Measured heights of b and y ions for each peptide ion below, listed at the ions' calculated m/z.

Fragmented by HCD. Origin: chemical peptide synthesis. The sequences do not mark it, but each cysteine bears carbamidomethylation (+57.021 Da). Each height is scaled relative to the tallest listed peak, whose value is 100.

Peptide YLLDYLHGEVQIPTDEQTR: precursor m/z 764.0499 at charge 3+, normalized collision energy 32
175.119	3	y1
276.167	1	y2
277.155	18	b2
390.239	2	b3
404.225	3	y3
423.701	28	y7²⁺
480.243	1	y8²⁺
505.266	2	b4
533.268	12	y4
552.772	2	b9²⁺
648.295	10	y5
666.335	2	b11²⁺
668.329	1	b5
749.342	15	y6
755.368	5	y13²⁺
846.395	100	y7
918.472	4	b7
950.955	2	y16²⁺
959.479	9	y8
975.493	2	b8
1007.497	5	y17²⁺
1007.991	7	b17²⁺
1087.538	3	y9
1104.536	9	b9
1186.606	2	y10
1203.604	11	b10
1315.649	2	y11
1331.663	15	b11
1372.670	5	y12
1444.747	4	b12

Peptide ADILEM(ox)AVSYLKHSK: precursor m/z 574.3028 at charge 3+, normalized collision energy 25
147.113	2	y1
187.071	11	b2
234.145	2	y2
300.155	21	b3
371.204	3	y3
413.239	4	b4
431.743	2	y7²⁺
481.277	2	y8²⁺
499.299	1	y4
516.795	3	y9²⁺
542.282	1	b5
590.313	15	y10²⁺
654.834	70	y11²⁺
711.376	100	y12²⁺
767.919	41	y13²⁺
775.446	1	y6
825.432	14	y14²⁺
862.478	4	y7
961.547	1	y8
1032.584	1	y9

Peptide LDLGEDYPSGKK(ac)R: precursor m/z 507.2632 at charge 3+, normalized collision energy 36
175.119	6	y1
229.118	21	b2
309.190	2	y5²⁺
345.224	4	y2
357.716	29	y6²⁺
439.248	14	y7²⁺
473.319	2	y3
496.762	4	y8²⁺
530.341	9	y4
561.283	3	y9²⁺
589.794	15	y10²⁺
617.373	20	y5
646.336	6	y11²⁺
703.849	3	y12²⁺
714.426	100	y6
877.489	15	y7
992.516	10	y8
1121.559	2	y9
1178.580	6	y10

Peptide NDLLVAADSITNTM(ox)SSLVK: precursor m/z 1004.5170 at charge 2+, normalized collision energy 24
147.113	9	y1
230.077	21	b2
246.181	10	y2
343.161	99	b3
359.265	7	y3
446.297	8	y4
456.245	90	b4
533.329	7	y5
555.314	46	b5
626.351	24	b6
680.365	15	y6
697.388	16	b7
781.412	11	y7
812.415	12	b8
833.440	6	y16²⁺
895.455	18	y8
899.447	8	b9
996.503	62	y9
1012.531	7	b10
1109.587	16	y10
1196.619	35	y11
1311.646	51	y12
1382.683	63	y13
1453.720	100	y14
1552.789	51	y15
1665.873	10	y16

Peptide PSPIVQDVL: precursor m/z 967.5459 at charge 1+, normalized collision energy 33
132.102	4	y1
185.092	40	b2
231.170	6	y2
282.145	12	b3
395.229	25	b4
474.256	28	y4
494.297	48	b5
622.356	33	b6
737.383	100	b7
836.451	36	b8

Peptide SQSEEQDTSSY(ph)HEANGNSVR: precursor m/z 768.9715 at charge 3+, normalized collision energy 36
175.119	21	y1
216.098	100	b2
303.130	15	b3
361.219	7	y3
432.173	3	b4
475.262	5	y4
492.236	14	y9²⁺
532.284	28	y5
613.751	13	y10²⁺
646.327	28	y6
657.267	18	y11²⁺
700.783	24	y12²⁺
717.364	71	y7
751.307	53	y13²⁺
808.820	29	y14²⁺
846.406	51	y8
937.371	6	y16²⁺
983.465	54	y9
1045.408	29	y18²⁺
1226.495	5	y10
1313.527	18	y11
1400.559	15	y12

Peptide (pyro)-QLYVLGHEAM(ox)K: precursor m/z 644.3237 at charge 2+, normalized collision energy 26
147.113	20	y1
225.123	2	b2
294.148	10	y2
316.147	3	y5²⁺
365.185	14	y3
388.187	60	b3
401.200	19	y7²⁺
450.734	24	y8²⁺
487.255	77	b4
494.228	14	y4
532.266	21	y9²⁺
600.339	12	b5
631.287	21	y5
657.361	5	b6
688.308	100	y6
794.420	8	b7
801.392	71	y7
900.461	10	y8
923.462	12	b8
994.499	12	b9
1063.524	3	y9
1141.535	12	b10

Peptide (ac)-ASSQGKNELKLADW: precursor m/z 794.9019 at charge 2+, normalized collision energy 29
201.087	17	b2
205.097	26	y1
288.119	11	b3
320.124	45	y2
391.161	8	y3
416.178	7	b4
473.199	11	b5
504.245	14	y4
558.806	2	y9²⁺
587.317	5	y10²⁺
599.825	38	b11²⁺
601.294	4	b6
632.340	27	y5
635.344	36	b12²⁺
651.346	4	y11²⁺
692.857	100	b13²⁺
694.862	11	y12²⁺
715.337	5	b7
738.378	17	y13²⁺
745.424	12	y6
844.380	35	b8
874.467	4	y7
957.464	29	b9
988.510	13	y8
1085.559	22	b10
1116.605	4	y9
1173.626	17	y10
1198.643	11	b11
1269.680	7	b12
1301.685	3	y11
1384.707	1	b13

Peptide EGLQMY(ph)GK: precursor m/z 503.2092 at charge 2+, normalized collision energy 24
147.113	11	y1
187.071	13	b2
204.134	16	y2
300.155	6	b3
353.635	20	y5²⁺
428.214	3	b4
438.688	4	y7²⁺
447.164	63	y3
578.204	100	y4
706.263	16	y5
819.347	8	y6
859.306	3	b7
876.369	7	y7